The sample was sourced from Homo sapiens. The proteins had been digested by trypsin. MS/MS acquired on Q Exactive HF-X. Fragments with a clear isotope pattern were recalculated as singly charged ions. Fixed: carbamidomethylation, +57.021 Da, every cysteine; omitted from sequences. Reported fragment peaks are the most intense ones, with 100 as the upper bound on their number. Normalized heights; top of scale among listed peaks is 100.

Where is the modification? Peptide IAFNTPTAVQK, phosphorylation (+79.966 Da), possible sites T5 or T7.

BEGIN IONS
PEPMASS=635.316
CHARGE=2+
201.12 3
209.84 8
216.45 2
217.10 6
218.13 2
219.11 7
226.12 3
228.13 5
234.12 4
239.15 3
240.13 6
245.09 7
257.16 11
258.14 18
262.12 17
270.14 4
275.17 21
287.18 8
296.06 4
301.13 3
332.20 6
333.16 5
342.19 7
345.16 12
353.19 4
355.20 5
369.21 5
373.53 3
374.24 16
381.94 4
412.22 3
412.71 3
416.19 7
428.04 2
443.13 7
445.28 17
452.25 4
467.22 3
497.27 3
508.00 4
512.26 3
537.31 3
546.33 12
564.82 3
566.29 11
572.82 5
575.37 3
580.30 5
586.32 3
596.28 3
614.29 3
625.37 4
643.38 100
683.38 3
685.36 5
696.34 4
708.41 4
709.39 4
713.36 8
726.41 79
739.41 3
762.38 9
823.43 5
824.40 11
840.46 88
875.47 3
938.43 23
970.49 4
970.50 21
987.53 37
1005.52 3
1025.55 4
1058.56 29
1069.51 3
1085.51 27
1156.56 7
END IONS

Position of the modification: T5. Written out: IAFNT[+79.9663]PTAVQK. y5 at 546.33 and y6 at 643.38 can be matched with the modification on T5, but not with it on T7.

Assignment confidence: firm
Peak identities: [(275.17, "y2"), (374.24, "y3"), (445.28, "y4"), (546.33, "y5"), (643.38, "y6"), (824.40, "y7"), (938.43, "y8"), (1085.51, "y9"), (1156.56, "y10"), (332.20, "b3"), (257.16, "y2-H2O"), (258.14, "y2-NH3"), (625.37, "y6-H2O"), (726.41, "y7-H3PO4"), (840.46, "y8-H3PO4"), (987.53, "y9-H3PO4"), (1058.56, "y10-H3PO4"), (1025.55, "b10-H3PO4"), (586.32, "precursor-H3PO4²⁺"), (219.11, "AF internal"), (228.13, "VQ internal"), (234.12, "FN-CO internal"), (262.12, "FN internal"), (270.14, "PTA internal"), (296.06, "NT[+79.9663] internal"), (333.16, "AFN internal"), (369.21, "PTAV internal"), (443.13, "FNT[+79.9663] internal"), (497.27, "PTAVQ internal")]